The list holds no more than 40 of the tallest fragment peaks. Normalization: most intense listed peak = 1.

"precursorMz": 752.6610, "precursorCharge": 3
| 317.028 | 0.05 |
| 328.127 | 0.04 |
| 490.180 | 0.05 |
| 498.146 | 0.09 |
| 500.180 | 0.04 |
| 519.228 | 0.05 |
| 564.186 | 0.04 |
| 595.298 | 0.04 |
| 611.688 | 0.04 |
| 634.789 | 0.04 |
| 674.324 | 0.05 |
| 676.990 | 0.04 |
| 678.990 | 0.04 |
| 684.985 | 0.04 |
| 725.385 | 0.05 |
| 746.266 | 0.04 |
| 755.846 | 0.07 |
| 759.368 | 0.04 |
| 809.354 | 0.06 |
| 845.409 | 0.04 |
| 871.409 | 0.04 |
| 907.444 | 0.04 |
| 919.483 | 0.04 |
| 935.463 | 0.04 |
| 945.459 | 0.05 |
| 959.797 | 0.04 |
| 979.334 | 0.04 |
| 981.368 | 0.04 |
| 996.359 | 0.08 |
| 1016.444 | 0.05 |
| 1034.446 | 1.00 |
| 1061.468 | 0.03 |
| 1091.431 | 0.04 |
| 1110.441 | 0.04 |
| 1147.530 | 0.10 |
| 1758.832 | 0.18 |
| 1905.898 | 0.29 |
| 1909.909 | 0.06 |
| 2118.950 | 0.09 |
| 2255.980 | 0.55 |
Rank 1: C(+119.00)QFFTYSLLPEDC(+57.02)KEEK - 40%; alternatively anything else - 60%
Precursor neutral mass: 2254.961 Da
Fragment assignments:
| m/z | ion |
|---|---|
| 498.146 | b3 |
| 674.324 | y11(2+) |
| 746.266 | b5 |
| 755.846 | y12(2+) |
| 871.409 | y14-NH3(2+) |
| 979.334 | b7-NH3 |
| 996.359 | b7 |
| 1016.444 | y8-H2O |
| 1034.446 | y8 |
| 1091.431 | b8-H2O |
| 1147.530 | y9 |
| 1758.832 | y14 |
| 1905.898 | y15 |
| 2255.980 | prec |

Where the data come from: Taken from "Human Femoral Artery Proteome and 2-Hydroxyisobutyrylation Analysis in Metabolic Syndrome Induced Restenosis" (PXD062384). The analysed material came from Homo sapiens. Digestion protease: trypsin. Mass spectrometer used: timsTOF Pro. The software merged each recognised isotope cluster into one peak at charge 1.